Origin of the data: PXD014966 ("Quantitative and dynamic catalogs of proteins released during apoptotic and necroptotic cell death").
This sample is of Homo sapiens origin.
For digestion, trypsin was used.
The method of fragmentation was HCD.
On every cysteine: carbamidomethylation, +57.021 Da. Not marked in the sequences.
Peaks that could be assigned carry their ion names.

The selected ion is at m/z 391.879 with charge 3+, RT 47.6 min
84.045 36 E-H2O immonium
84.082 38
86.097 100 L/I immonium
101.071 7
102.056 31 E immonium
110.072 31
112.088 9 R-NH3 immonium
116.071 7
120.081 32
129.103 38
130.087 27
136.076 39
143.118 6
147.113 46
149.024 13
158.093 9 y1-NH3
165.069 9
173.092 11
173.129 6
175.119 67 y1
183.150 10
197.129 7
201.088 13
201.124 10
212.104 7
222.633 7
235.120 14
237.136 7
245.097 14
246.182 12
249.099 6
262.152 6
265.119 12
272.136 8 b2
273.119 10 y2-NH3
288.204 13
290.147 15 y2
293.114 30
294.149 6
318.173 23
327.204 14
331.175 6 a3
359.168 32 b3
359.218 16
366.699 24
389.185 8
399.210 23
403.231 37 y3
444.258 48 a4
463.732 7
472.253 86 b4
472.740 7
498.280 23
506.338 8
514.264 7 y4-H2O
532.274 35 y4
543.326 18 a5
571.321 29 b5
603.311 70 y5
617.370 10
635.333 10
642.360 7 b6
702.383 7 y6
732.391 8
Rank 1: RDSIVAELDR
How sure: secure, 99%
Not ruled out: n/a
Mods: none | Chemical formula: C48H84N16O18 | Monoisotopic mass: 1172.6149 Da | Explained intensity: 50% | Backbone bonds with an ion: 8 of 9 | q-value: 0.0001 | From protein: Coatomer subunit epsilon (COPE, O14579) | Measured neutral mass: 1172.615 Da